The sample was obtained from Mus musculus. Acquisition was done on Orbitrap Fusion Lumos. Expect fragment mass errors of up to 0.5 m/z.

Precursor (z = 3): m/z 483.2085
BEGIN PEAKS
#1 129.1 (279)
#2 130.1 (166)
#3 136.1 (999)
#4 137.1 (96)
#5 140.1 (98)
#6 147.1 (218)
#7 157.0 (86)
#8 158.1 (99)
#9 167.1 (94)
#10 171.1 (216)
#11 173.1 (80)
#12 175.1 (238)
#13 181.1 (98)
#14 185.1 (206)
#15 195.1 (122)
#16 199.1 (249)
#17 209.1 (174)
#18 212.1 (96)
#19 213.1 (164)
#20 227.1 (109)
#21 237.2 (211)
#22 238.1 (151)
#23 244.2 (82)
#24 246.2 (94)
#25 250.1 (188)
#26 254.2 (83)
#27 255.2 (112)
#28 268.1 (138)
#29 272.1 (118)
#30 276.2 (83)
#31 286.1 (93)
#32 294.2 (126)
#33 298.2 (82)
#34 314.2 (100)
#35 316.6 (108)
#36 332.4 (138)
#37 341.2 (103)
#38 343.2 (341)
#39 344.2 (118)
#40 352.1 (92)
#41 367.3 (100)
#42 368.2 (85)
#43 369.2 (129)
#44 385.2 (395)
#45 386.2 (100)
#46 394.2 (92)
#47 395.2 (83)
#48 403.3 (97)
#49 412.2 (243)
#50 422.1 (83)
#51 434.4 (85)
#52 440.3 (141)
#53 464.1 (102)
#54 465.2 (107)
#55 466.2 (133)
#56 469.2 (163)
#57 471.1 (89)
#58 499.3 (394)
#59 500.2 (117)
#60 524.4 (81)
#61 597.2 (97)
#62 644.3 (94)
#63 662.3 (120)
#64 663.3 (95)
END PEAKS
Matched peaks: 175.1 -> y1 +R, 246.2 -> y2 +A, 343.2 -> y3 +P, 597.2 -> y5 +SS[+79.9663], 294.2 -> b6^2, 412.2 -> y4-98, 499.3 -> y5-98, 136.1 -> immonium Y
Best candidate: ETAPTSTYSS[+79.9663]PAR
Certainty: probable
Error: +0.6 ppm
Matched intensity: 26%
Bond coverage: 5 of 12
Residues the ladder does not order: E1-S6, T7-Y8, S9-S10